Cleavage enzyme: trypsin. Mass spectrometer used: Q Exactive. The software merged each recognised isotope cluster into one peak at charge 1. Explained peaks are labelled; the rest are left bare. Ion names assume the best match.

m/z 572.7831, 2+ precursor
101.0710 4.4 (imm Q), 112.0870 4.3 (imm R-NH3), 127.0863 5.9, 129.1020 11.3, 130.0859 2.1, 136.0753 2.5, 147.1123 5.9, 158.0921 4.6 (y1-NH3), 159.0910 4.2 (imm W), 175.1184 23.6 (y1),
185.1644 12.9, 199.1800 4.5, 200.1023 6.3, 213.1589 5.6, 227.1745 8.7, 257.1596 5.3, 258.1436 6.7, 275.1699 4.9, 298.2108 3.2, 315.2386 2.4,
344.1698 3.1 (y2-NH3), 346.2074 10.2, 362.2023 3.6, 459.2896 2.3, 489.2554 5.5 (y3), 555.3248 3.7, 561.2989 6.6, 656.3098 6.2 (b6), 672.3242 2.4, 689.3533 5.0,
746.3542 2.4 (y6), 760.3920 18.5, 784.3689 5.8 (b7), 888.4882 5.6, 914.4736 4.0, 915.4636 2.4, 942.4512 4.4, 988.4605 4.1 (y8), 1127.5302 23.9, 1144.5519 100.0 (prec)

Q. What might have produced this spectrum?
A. RNQGAEQWR (confident, 99%)